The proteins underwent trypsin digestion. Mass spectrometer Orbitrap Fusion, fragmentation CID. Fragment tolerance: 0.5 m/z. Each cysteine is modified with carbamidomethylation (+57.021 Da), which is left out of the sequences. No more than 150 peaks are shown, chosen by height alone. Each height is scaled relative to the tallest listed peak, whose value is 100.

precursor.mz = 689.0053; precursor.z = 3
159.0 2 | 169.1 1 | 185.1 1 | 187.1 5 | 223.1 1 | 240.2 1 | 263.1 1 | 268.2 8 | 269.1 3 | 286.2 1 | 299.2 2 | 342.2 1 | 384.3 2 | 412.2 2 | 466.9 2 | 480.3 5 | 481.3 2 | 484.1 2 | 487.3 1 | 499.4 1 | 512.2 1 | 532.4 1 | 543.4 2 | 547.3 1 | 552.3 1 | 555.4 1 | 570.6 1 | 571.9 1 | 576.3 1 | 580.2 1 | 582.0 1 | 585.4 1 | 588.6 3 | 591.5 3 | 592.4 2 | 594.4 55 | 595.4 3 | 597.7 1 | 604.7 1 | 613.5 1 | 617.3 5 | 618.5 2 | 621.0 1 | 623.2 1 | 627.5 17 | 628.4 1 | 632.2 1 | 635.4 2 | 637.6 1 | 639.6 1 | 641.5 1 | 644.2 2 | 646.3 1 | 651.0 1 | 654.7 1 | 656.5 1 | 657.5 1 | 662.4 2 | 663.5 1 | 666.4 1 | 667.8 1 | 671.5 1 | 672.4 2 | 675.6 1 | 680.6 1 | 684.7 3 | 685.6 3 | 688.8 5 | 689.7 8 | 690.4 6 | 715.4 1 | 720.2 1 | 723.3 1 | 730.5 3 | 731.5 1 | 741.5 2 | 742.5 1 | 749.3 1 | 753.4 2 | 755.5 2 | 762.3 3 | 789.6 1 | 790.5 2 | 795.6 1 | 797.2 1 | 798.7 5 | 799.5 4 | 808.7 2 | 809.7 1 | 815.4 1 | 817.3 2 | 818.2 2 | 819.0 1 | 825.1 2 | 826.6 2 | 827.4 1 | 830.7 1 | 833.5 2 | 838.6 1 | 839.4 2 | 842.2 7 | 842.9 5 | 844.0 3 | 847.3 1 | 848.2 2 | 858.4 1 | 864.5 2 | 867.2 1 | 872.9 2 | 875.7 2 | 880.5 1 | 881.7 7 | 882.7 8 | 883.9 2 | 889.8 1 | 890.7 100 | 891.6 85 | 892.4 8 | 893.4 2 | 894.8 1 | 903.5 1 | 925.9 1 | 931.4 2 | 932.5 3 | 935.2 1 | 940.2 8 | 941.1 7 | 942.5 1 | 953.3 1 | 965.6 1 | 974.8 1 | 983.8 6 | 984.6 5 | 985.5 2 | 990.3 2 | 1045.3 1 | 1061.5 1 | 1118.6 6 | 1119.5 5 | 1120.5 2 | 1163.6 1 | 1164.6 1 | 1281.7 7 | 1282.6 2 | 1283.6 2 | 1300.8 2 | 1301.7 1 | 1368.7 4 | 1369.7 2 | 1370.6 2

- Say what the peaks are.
    480.3 y4
  617.3 y5 +H
  730.5 y6 +L
  932.5 y7 +W(+15.99)
  1118.6 y9 +GE
  1281.7 y10 +Y
  1368.7 y11 +S
  741.5 y12^2+ +L
  798.7 y13^2+ +N
  890.7 y15^2+ +PS
  594.4 y15^3+
  187.1 b2 +VS
  268.2 b3-H2O
  481.3 y4 13C
  618.5 y5 13C
  731.5 y6 13C
  1119.5 y9 13C
  1282.6 y10 13C
  1369.7 y11 13C

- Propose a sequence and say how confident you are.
  1. VSVPSNLSYGEW(+15.99)LHGFEK (prob. 90%)

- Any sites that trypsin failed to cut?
  The peptide contains none.